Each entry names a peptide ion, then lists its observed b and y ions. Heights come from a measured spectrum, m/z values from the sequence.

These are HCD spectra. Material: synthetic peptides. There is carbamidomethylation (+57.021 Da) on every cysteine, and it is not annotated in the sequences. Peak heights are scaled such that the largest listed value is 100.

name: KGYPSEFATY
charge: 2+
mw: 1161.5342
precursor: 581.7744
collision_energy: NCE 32
m/z | Int. | Ion
:-: | :-: | :-:
182.081 | 100 | y1
186.124 | 3 | b2
283.129 | 55 | y2
331.661 | 1 | b6++
349.187 | 15 | b3
354.166 | 1 | y3
405.195 | 1 | b7++
440.714 | 1 | b8++
446.240 | 3 | b4
491.237 | 4 | b9++
533.272 | 3 | b5
662.314 | 38 | b6
809.383 | 43 | b7
814.362 | 2 | y7
880.420 | 65 | b8
981.468 | 25 | b9
END

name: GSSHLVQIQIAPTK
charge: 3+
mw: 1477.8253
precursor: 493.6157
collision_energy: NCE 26
m/z | Int. | Ion
:-: | :-: | :-:
145.061 | 2 | b2
147.113 | 8 | y1
208.629 | 1 | y4++
248.160 | 5 | y2
265.171 | 5 | y5++
291.156 | 7 | b6++
329.200 | 10 | y6++
345.213 | 86 | y3
355.185 | 55 | b7++
369.152 | 4 | b4
385.742 | 12 | y7++
411.727 | 31 | b8++
416.250 | 70 | y4
449.771 | 2 | y8++
475.756 | 21 | b9++
482.236 | 13 | b5
529.334 | 100 | y5
532.298 | 4 | b10++
581.304 | 33 | b6
657.393 | 60 | y6
667.893 | 2 | y12++
709.363 | 77 | b7
770.477 | 22 | y7
822.447 | 21 | b8
898.536 | 1 | y8
950.505 | 9 | b9
END

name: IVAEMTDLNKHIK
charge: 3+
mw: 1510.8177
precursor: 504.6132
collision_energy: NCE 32
m/z | Int. | Ion
:-: | :-: | :-:
147.113 | 19 | y1
213.160 | 32 | b2
260.197 | 15 | y2
284.197 | 1 | b3
376.742 | 3 | y6++
397.256 | 16 | y3
434.256 | 2 | y7++
484.780 | 15 | y8++
525.351 | 6 | y4
550.300 | 41 | y9++
614.821 | 20 | y10++
639.394 | 12 | y5
650.340 | 100 | y11++
699.874 | 29 | y12++
752.478 | 14 | y6
867.505 | 19 | y7
968.552 | 33 | y8
1099.593 | 20 | y9
1228.635 | 4 | y10
END

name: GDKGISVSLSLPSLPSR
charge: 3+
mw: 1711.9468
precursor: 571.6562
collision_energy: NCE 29
m/z | Int. | Ion
:-: | :-: | :-:
280.164 | 1 | y5++
328.690 | 33 | y6++
359.204 | 7 | y3
385.232 | 2 | y7++
471.256 | 4 | b5
472.288 | 4 | y4
472.756 | 2 | b10++
558.288 | 2 | b6
559.320 | 8 | y5
656.373 | 100 | y6
744.389 | 5 | b8
769.457 | 4 | y7
856.489 | 6 | y8
857.473 | 5 | b9
944.505 | 8 | b10
1057.589 | 3 | b11
END

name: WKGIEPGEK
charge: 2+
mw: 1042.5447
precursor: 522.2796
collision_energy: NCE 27
m/z | Int. | Ion
:-: | :-: | :-:
147.113 | 4 | y1
315.182 | 15 | b2
372.203 | 2 | b3
429.240 | 21 | y8++
430.230 | 33 | y4
485.287 | 2 | b4
559.272 | 7 | y5
614.330 | 5 | b5
672.356 | 4 | y6
729.378 | 100 | y7
857.473 | 10 | y8
897.446 | 2 | b8
END